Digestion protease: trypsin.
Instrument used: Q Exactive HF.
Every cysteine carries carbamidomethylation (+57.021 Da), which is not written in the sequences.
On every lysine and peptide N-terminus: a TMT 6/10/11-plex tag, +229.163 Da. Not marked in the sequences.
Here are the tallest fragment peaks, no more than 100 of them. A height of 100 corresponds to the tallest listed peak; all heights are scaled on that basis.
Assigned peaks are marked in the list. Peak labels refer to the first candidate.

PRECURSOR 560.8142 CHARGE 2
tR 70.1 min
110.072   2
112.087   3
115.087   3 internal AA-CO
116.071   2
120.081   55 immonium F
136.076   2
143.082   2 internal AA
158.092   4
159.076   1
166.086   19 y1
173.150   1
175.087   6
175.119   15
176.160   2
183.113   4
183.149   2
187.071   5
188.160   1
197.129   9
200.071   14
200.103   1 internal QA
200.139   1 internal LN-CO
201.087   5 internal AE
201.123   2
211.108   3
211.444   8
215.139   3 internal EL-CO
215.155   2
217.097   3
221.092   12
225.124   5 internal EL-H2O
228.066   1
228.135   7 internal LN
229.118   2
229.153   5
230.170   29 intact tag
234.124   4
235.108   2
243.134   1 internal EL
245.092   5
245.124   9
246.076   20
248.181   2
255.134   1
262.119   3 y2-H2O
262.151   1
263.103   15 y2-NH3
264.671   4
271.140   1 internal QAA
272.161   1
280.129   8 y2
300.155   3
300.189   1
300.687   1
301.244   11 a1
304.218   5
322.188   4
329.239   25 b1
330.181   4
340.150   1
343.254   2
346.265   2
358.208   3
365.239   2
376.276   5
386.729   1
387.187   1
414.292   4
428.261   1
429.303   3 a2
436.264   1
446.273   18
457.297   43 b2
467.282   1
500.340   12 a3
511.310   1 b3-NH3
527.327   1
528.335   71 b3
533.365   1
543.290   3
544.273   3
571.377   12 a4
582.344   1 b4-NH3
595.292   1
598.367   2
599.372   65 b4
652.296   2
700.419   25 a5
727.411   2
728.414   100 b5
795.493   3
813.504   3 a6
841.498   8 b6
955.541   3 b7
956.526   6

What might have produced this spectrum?
VQAAELNF, very high, 99%

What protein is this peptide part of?
Cytochrome f (petA, Q31NV8), residues 317 to 324.

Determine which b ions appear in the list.
b1, b2, b3, b4, b5, b6 and b7.